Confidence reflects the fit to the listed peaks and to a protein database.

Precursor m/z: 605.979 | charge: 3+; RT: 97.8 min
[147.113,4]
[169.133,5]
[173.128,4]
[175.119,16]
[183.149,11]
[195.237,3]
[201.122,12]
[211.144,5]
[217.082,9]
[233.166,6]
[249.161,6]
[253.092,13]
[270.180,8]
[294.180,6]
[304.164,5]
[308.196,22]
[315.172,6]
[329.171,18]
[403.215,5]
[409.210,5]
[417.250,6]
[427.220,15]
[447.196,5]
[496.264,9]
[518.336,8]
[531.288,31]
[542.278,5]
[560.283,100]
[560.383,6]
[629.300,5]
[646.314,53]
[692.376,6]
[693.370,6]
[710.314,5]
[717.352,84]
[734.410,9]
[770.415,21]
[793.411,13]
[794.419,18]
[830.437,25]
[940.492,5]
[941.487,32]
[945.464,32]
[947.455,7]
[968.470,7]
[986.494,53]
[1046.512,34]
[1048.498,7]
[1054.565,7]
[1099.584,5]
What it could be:
* DHPPIPITDLADNIER (confidence 99%)
PTMs: none; Chemical formula: C79H126N22O27; Bond coverage: 13 of 15; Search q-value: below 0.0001; Protein match: Receptor-type tyrosine-protein phosphatase F (PTPRF, P10586); Species: Homo sapiens; Observed mass: 1814.915 Da; Order taken from the database: D1-H2
Annotation: 175.119: y1, 183.149: int PI-CO, 211.144: int PI, 217.082: int TD, 253.092: b2, 304.164: y2, 308.196: int PPI, 329.171: b6^2, 417.250: y3, 427.220: int PITD, 447.196: b4, 518.336: int PPIPI, 531.288: y4, 560.283: b5, 646.314: y5, 717.352: y6, 770.415: b7, 830.437: y7, 945.464: y8, 986.494: b9, 1046.512: y9, 1099.584: b10

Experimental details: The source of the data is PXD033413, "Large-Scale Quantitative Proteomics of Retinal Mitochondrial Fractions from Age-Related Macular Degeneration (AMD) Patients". Species of origin: Homo sapiens. Protease used: trypsin. The instrument was Orbitrap Fusion Lumos.